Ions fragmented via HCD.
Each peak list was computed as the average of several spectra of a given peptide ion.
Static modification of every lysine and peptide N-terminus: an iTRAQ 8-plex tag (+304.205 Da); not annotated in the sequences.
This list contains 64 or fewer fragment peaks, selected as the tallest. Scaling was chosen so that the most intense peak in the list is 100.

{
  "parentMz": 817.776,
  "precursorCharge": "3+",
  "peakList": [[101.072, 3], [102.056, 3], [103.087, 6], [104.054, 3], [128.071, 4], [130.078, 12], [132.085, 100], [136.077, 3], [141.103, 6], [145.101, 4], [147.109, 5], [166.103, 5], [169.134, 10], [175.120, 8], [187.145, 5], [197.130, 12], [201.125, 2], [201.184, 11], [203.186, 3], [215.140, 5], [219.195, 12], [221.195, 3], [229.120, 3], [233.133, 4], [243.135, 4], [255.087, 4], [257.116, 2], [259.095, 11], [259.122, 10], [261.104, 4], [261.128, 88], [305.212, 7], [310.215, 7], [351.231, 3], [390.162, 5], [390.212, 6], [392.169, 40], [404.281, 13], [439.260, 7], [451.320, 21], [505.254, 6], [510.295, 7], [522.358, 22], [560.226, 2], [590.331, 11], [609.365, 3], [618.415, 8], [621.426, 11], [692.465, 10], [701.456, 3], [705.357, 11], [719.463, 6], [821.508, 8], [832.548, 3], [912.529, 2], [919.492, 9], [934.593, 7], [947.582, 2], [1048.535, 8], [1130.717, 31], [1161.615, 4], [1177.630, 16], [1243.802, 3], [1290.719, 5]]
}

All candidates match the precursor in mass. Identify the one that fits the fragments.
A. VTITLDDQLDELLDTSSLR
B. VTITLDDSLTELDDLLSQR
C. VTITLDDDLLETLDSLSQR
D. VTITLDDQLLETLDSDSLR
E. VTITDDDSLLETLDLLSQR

(C)
b and y ions matched: 6 for A, 7 for B, 14 for C, 6 for D and 5 for E.

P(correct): 0.99
Fragment ions:
y1 175.120
y3 390.212
y5 590.331
y6 705.357
y8 919.492
y9 1048.535
y10 1161.615
b1 404.281
b3 618.415
b4 719.463
b5 832.548
b6 947.582
b8 1177.630
b9 1290.719
b4-H2O 701.456
immonium Q 101.072
immonium E 102.056
cleaved tag 305.212